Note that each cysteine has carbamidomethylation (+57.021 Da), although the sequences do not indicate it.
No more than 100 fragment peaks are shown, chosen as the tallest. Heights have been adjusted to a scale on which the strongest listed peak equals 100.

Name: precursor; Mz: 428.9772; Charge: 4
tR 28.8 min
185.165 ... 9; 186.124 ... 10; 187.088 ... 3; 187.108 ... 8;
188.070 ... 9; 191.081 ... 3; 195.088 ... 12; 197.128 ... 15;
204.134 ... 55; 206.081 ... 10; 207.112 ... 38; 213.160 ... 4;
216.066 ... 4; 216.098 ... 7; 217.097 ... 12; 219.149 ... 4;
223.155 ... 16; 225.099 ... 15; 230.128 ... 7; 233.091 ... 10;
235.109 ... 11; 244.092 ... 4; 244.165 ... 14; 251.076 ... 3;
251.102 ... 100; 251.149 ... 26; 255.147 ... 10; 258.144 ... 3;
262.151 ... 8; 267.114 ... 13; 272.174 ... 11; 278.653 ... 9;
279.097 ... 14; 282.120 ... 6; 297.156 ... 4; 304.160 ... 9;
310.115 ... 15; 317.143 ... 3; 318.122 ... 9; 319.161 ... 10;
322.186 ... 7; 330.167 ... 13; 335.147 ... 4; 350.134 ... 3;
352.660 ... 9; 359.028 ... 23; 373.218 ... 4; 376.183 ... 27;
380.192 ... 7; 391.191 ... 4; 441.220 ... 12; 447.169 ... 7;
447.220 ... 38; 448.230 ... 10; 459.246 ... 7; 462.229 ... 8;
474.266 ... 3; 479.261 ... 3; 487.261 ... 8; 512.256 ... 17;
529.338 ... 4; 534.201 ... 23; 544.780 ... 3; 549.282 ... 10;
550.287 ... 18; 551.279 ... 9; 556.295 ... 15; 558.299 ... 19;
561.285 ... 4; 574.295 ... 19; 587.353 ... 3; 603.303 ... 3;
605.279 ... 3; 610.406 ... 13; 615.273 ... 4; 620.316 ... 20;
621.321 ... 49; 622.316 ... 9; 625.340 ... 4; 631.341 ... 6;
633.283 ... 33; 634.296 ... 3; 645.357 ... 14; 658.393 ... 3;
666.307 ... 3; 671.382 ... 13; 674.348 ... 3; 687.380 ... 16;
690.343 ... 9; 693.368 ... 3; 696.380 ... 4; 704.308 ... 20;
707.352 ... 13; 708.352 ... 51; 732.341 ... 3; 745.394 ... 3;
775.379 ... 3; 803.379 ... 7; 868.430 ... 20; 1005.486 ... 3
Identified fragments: y2 (304.160), y3 (441.220), y4 (512.256), y5 (625.340), y6 (696.380), y8 (868.430), y9 (1005.486), y11²⁺ (603.303), b2 (251.149), b11²⁺ (544.780), y10-NH3²⁺ (551.279), a2 (223.155)
Interpretation: HLTVGSLHGDALAHER - strong, 90%
Formula: C73H117N25O23 | Monoisotopic mass: 1711.8754 Da | Error: +2.5 ppm | Matched intensity: 10% | Bonds covered: 9 of 15 | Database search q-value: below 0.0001 | From protein: Uncharacterized protein (LMXM_36_1490, E9ASR9) | Organism: Leishmania mexicana | Measured neutral mass: 1711.880 Da | Order not shown by the fragments: H1-L2, T3-G5, S6-L7, G9-D10, E15-R16
Another precursor seems to contribute: FSATLCR, charge 2, m/z 427.71; its peaks: b2 (235.109), y2 (335.147), y3 (448.230), y4 (549.282), y5 (620.316), y6 (707.352)

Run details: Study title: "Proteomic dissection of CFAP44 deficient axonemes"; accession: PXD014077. Species sampled: Leishmania mexicana MHOM/GT/2001/U1103. Proteins were subjected to digestion with trypsin. The measurements used Q Exactive as the mass spectrometer and HCD for fragmentation.